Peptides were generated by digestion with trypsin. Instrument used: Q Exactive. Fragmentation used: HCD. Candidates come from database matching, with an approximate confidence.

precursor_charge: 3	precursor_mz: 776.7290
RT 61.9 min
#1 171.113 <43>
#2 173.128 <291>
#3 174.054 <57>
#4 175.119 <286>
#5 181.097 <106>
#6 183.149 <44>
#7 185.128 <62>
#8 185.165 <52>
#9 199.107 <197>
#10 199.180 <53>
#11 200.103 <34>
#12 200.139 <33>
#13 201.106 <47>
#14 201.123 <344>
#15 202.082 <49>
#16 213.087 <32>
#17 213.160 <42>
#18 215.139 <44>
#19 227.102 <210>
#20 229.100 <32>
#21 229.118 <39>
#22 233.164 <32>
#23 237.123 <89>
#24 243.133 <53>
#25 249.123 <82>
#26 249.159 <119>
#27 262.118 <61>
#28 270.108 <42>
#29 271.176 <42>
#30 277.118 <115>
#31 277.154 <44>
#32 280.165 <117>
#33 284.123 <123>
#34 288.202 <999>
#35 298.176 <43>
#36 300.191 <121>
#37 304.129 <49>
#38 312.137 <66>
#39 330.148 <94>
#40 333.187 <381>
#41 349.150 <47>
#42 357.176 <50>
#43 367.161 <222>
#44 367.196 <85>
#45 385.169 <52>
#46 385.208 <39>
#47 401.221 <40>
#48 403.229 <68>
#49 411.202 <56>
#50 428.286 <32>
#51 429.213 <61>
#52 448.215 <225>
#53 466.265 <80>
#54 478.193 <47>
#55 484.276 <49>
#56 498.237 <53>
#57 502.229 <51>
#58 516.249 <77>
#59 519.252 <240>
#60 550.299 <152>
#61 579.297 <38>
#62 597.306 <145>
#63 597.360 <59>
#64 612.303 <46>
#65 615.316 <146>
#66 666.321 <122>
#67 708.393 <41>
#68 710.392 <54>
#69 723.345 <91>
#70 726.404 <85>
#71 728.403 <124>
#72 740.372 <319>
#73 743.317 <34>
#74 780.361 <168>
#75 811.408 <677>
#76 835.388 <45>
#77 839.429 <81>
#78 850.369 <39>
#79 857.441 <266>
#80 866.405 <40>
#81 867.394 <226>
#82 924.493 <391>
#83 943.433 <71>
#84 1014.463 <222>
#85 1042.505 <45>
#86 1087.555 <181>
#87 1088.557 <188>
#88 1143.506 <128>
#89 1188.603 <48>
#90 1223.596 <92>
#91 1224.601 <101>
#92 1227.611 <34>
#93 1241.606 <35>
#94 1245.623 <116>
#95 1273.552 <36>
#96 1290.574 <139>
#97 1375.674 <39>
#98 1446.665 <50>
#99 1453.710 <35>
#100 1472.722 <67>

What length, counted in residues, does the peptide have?
20 residues in total.

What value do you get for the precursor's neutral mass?
Take the m/z, subtract 1.00728, multiply what remains by 3, and you get 2327.165 Da.

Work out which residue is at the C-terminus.
Arginine, written R.

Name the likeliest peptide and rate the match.
MPTVSVIEPEGTYLAW(kyn)FDIR - 0.90

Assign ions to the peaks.
internal PT-CO 171.113
internal TV-CO 173.128
y1 175.119
internal PT-H2O 181.097
internal LA 185.128
internal VI-CO 185.165
internal PT 199.107
a2 201.106
internal TV 201.123
internal VI 213.160
internal IE-CO 215.139
internal EP 227.102
b2 229.100
internal DI 229.118
internal IE 243.133
internal YL-CO 249.159
internal AW(kyn) 262.118
y2-NH3 271.176
internal YL 277.154
internal PTV-H2O 280.165
internal PEG 284.123
y2 288.202
internal PTV 298.176
internal SVI 300.191
b3-H2O 312.137
b3 330.148
internal PEGT 385.169
internal PTVS 385.208
a4 401.221
y3 403.229
b4-H2O 411.202
b4 429.213
internal PTVSV 484.276
b5-H2O 498.237
b5 516.249
y4 550.299
b6-H2O 597.306
internal PTVSVI 597.360
b6 615.316
b7-H2O 710.392
y5-NH3 723.345
b7 728.403
y5 740.372
y6 811.408
b8-H2O 839.429
b8 857.441
y7 924.493
y8 1087.555
y8 M+1 1088.557
y9 1188.603
b12-H2O 1223.596
b12-H2O M+1 1224.601
y10-H2O 1227.611
b12 1241.606
y10 1245.623
y12-H2O 1453.710